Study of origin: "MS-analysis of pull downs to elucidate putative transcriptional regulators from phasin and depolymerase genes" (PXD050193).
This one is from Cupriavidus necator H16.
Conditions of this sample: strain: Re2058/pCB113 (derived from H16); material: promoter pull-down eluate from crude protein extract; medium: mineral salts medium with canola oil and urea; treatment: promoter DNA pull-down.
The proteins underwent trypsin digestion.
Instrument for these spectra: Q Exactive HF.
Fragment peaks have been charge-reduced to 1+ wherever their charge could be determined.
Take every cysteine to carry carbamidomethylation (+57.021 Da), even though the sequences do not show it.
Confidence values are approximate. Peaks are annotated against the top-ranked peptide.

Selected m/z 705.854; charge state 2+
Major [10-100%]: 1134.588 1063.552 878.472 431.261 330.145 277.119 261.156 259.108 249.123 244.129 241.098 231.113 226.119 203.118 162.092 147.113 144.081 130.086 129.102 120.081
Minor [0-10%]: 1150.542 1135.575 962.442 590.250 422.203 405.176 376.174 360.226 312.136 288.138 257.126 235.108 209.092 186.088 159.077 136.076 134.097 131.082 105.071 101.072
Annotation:
147.113	y1 +K
261.156	y2 +N
360.226	y3 +V
431.261	y4 +A
878.472	y8
1063.552	y10 +GQ
1134.588	y11 +A
277.119	b2 +(+42.01)-FS
405.176	b4 +AG
1150.542	b11
129.102	y1-H2O
130.086	y1-NH3
244.129	y2-NH3
259.108	b2-H2O
330.145	b3-H2O
962.442	b9-H2O
162.092	a1
249.123	a2
131.082	int(SA-CO)
159.077	int(SA)
186.088	int(GQ)
257.126	int(AGQ)
101.072	imm(Q)
120.081	imm(F)
Ranking:
  (+42.01)-FSAGQGFKDAVNK: very likely, 85%
Modifications: acetylation on the N-terminus
Formula: C63H95N17O20
Matched intensity: 78%
Protein match: DNA-binding protein HU family (hupB3, Q0K1U9)
Species: Cupriavidus necator
Residues the ladder does not order: F1-S2, G6-D9